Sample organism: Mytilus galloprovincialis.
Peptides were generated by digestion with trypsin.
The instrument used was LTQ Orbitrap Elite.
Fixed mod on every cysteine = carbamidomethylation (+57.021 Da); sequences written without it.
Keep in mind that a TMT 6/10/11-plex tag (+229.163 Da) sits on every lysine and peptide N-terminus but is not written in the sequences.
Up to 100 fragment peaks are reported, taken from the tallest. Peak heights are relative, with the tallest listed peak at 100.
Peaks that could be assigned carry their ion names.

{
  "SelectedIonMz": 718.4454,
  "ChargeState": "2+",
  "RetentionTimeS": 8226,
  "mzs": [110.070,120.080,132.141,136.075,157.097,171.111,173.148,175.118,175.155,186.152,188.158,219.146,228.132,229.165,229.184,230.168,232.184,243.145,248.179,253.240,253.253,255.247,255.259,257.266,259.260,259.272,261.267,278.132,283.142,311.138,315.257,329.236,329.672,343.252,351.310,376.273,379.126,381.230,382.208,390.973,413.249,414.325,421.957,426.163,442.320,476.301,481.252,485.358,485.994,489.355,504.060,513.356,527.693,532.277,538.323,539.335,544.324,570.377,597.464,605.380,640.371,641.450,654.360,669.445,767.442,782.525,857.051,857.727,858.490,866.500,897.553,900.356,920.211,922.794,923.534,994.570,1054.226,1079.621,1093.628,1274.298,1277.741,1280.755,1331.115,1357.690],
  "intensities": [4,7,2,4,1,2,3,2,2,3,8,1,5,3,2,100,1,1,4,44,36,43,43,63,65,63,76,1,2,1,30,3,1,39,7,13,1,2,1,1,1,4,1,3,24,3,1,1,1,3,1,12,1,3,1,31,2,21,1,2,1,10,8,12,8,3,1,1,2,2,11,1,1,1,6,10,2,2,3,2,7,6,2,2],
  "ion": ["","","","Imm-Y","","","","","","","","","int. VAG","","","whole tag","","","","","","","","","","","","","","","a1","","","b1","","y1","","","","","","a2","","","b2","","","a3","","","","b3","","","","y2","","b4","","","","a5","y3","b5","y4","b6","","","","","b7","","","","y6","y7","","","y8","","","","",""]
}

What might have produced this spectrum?
LVAGVLDYK [confident]

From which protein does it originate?
Carnitine O-acetyltransferase (MGAL_10B052664, A0A8B6DJD2), residues 141 to 149.

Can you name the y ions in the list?
y1, y2, y3, y4, y6, y7 and y8.

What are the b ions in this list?
b1, b2, b3, b4, b5, b6 and b7.

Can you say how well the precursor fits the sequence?
Theoretical m/z = 718.4499, thus error = -6.2 ppm.